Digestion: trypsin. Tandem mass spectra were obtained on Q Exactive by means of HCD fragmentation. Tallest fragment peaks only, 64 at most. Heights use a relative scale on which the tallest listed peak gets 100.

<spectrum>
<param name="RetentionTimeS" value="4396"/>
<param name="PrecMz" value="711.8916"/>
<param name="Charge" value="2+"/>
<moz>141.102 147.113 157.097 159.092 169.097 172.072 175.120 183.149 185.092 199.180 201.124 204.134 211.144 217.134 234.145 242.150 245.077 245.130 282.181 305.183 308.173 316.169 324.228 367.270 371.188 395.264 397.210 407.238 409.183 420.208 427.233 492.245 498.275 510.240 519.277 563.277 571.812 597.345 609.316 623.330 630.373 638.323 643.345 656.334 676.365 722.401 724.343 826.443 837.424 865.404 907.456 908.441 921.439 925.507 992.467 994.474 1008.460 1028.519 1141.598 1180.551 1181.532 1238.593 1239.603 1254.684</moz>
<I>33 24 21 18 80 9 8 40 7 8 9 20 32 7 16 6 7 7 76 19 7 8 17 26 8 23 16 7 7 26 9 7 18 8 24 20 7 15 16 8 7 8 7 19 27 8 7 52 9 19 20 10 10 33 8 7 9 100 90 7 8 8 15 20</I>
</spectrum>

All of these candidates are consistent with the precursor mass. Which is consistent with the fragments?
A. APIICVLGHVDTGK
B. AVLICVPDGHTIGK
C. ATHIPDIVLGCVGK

APIICVLGHVDTGK, choice A. Counting the matched b and y ions gives 17 for A, 3 for B and 3 for C.

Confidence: 0.99
Assigned peaks:
141.102: a2
147.113: y1
169.097: b2
183.149: internal PI-CO
204.134: y2
211.144: internal PI
282.181: b3
305.183: y3
308.173: internal LGH
316.169: internal ICV
324.228: internal PII
367.270: a4
395.264: b4
407.238: internal VLGH
409.183: internal GHVD
420.208: y4
498.275: b5
519.277: y5
597.345: b6
638.323: y6-H2O
656.334: y6
676.365: y13(2+)
826.443: y8
925.507: y9
1028.519: y10
1141.598: y11
1254.684: y12